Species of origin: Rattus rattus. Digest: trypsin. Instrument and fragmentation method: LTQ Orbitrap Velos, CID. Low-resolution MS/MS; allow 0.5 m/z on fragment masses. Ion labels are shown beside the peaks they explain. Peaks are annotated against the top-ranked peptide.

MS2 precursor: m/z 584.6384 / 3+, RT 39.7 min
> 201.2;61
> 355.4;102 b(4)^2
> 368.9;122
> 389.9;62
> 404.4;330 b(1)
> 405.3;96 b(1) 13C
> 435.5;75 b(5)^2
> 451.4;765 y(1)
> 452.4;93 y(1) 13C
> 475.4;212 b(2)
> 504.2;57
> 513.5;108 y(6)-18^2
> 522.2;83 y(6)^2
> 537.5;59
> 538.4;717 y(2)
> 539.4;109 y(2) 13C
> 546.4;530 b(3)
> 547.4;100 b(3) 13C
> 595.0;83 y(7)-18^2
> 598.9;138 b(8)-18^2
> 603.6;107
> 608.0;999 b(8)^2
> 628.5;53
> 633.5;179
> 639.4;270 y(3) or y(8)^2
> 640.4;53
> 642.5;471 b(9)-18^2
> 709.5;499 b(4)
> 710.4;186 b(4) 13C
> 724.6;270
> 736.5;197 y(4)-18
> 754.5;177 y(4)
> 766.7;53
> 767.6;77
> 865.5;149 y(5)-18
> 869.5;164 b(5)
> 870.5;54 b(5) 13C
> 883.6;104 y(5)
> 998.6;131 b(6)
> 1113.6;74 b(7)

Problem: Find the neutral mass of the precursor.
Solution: Taking the proton mass 1.00728 off the m/z and then multiplying by 3 gives 1750.893 Da.

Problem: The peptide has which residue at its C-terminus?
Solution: Lysine, symbol K.

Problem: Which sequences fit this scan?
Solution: (+304.21)-VAAYC(+57.02)EDTSK(+304.21) (secure, 99%)

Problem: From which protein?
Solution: All-trans retinoic acid-induced differentiation factor (Atraid, A0ABK0LIT8, Rattus norvegicus), residues 90 to 99 (not unique: other genes encoding it, 1).